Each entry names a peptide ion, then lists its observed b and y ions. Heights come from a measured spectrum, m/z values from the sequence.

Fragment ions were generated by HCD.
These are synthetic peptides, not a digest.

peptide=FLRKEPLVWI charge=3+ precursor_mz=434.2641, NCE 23
132.102	52	y1
261.160	3	b2
318.181	15	y2
337.703	4	b5++
442.766	15	y7++
442.771	15	b7++
492.305	100	b8++
520.816	6	y8++
585.345	89	b9++
674.398	6	b5
884.524	7	y7
884.535	7	b7
983.604	9	b8

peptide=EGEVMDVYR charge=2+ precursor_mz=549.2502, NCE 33
175.119	25	y1
187.071	10	b2
316.114	16	b3
338.182	18	y2
342.163	1	y5++
415.182	1	b4
437.251	31	y3
552.278	68	y4
683.318	100	y5
782.387	49	y6
911.429	10	y7
968.451	7	y8

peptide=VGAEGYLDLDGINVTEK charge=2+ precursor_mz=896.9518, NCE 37
147.113	32	y1
157.097	100	b2
228.134	60	b3
276.155	21	y2
357.177	11	b4
377.203	93	y3
414.198	6	b5
476.271	36	y4
577.262	7	b6
590.314	76	y5
703.398	9	y6
760.420	58	y7
805.373	3	b8
875.447	37	y8
988.531	28	y9
1103.558	40	y10
1216.642	25	y11
1379.705	5	y12
1436.727	8	y13
1565.769	2	y14

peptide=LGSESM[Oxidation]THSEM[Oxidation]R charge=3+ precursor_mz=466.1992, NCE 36
171.113	44	b2
175.119	26	y1
322.154	30	y2
338.148	18	y5++
388.671	9	y6++
430.184	21	b8++
451.197	12	y3
462.189	7	y7++
473.700	52	b9++
474.219	100	b5
505.705	20	y8++
538.222	69	b10++
538.229	69	y4
613.742	4	y10++
642.253	8	y11++
675.288	39	y5
776.336	33	y6
859.361	18	b8
923.371	3	y7
946.393	21	b9
1010.403	6	y8

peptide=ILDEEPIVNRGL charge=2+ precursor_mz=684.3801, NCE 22
132.102	1	y1
189.123	1	y2
227.175	25	b2
342.202	13	b3
345.224	3	y3
384.740	4	y7++
449.261	1	y8++
459.267	19	y4
471.245	12	b4
513.783	1	y9++
558.336	13	y5
571.296	6	y10++
590.322	7	b10++
600.288	44	b5
618.833	5	b11++
627.838	9	y11++
671.420	3	y6
697.340	3	b6
768.473	100	y7
810.424	5	b7
897.515	14	y8
909.493	6	b8
1023.536	1	b9
1026.558	7	y9
1141.585	32	y10
1179.637	1	b10
1236.658	1	b11
1254.669	2	y11

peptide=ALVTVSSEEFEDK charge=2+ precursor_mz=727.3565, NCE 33
147.113	43	y1
185.128	81	b2
262.140	20	y2
284.197	31	b3
385.245	25	b4
391.182	15	y3
538.251	30	y4
667.293	24	y5
796.336	10	y6
883.368	22	y7
970.400	100	y8
1069.468	65	y9
1170.516	39	y10
1269.584	12	y11

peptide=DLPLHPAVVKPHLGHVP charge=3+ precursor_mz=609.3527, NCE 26
116.071	94	y1
215.139	12	y2
229.118	26	b2
326.171	12	b3
378.711	16	y7++
439.255	8	b4
576.314	29	b5
625.872	61	y12++
694.401	29	y13++
750.944	10	y14++
756.415	21	y7
799.470	67	y15++
806.460	60	b15++
855.994	100	b16++
856.012	100	y16++
942.541	6	b9
1070.636	7	b10

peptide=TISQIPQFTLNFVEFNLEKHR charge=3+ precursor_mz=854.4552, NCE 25
175.119	1	y1
215.139	10	b2
302.171	1	b3
312.178	1	y2
430.230	10	b4
440.273	1	y3
543.314	11	b5
823.936	1	y13++
897.470	2	y14++
943.511	1	y7
961.500	2	y15++
1010.026	100	y16++
1066.568	7	y17++
1072.553	1	y8
1130.597	3	y18++
1174.113	14	y19++
1432.733	1	y11

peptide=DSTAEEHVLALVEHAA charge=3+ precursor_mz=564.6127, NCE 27
161.092	3	y2
203.066	24	b2
263.635	3	y5++
298.151	10	y3
304.114	4	b3
320.177	5	y6++
355.695	2	y7++
375.151	2	b4
385.651	2	b7++
412.237	2	y8++
427.194	13	y4
435.185	2	b8++
491.727	1	b9++
526.262	26	y5
527.246	8	b10++
530.301	8	y10++
594.822	12	y11++
639.346	20	y6
659.344	37	y12++
694.862	98	y13++
710.383	29	y7
745.386	100	y14++
770.295	3	b7
788.902	4	y15++
823.467	17	y8
869.364	7	b8
922.536	5	y9
982.448	2	b9
1053.485	6	b10

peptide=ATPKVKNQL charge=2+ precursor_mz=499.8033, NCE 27
132.102	1	y1
173.092	11	b2
260.160	1	y2
365.235	1	y6++
374.203	1	y3
398.240	1	b4
413.761	100	y7++
434.256	5	b8++
464.285	5	y8++
497.308	1	b5
502.298	3	y4
601.367	7	y5
625.403	1	b6
729.462	4	y6
739.446	1	b7
826.515	21	y7

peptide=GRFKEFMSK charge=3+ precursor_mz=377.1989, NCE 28
147.113	100	y1
214.130	14	b2
234.145	31	y2
309.672	13	b5++
365.185	14	y3
489.293	14	b4
512.254	12	y4
618.336	8	b5